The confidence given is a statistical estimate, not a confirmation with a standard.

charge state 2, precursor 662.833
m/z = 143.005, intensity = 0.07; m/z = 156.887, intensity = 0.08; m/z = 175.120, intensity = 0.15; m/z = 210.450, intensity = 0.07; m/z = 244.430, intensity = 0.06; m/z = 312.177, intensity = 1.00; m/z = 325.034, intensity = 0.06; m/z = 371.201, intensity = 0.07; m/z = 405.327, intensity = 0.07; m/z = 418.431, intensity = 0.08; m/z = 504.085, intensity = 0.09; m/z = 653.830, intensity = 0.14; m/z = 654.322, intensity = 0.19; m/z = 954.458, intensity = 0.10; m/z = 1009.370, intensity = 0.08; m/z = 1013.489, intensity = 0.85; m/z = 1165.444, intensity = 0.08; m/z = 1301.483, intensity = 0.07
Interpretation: VDRPESTLDHR
Estimated probability: 90%
Alternatives: none
Mods: none
Calculated monoisotopic mass: 1323.6531 Da
Intensity explained: 75%
Cleavages seen: 3 of 10
Protein match: DUF1015 domain-containing protein (CPZ25_016595, A0A4P9CDU8)
Location: 47-57
Taxon: Eubacterium maltosivorans
Order taken from the database: V1-R3, P4-D9
Matched peaks: y(1)+ = 175.120, y(2)+ = 312.177, y(8)+ = 954.458, b(3)+ = 371.201, b(9)+ = 1013.489, p-H2O++ = 653.830, p-NH3++ = 654.322

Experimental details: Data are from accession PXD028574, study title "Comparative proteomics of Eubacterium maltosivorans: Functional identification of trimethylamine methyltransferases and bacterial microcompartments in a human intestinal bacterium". The sample was sourced from Eubacterium maltosivorans. Recorded for this sample: material: cells; medium: basal medium with 2.5 g/L peptone and 2.5 g/L yeast extract; treatment: carnitine; dose: 20 mM; time: late exponential phase. Digest: trypsin. Instrument: Orbitrap Exploris 480 (fragmentation by HCD).